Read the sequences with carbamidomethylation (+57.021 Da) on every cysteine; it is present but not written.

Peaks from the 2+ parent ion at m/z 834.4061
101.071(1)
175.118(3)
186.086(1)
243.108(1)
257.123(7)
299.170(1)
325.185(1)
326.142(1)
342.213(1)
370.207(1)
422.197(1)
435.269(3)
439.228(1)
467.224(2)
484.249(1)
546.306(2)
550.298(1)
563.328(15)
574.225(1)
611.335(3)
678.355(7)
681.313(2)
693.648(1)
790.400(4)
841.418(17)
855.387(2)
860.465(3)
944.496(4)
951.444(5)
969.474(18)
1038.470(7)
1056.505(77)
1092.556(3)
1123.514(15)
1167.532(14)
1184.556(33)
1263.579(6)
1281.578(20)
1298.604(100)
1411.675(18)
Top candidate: AGQINQSQYDQFLR, 99%
Bonds covered: 10 of 13; Measured neutral mass: 1666.798 Da
Peak annotations: y1+ = 175.12, y3+ = 435.27, y4+ = 563.33, y5+ = 678.36, y6+ = 841.42, y7+ = 969.47, y8+ = 1056.51, y9+ = 1184.56, y10+ = 1298.60, b3+ = 257.12, b4+ = 370.21, b5+ = 484.25, y4-NH3+ = 546.31, y9-NH3+ = 1167.53, y10-NH3+ = 1281.58, b5-NH3+ = 467.22, a2+ = 101.07, a4+ = 342.21, int(GQ) = 186.09, int(NQ) = 243.11, int(GQI) = 299.17

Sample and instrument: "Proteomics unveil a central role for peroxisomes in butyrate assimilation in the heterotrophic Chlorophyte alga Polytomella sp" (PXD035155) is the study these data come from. Species of origin: Polytomella sp. SAG 198.80. Experimental condition: strain: SAG 198.80; material: cells; medium: HBP medium with butyrate (1 gC/L); time: exponential growth phase. Proteins were proteolysed with trypsin. Acquisition instrument: Q Exactive HF.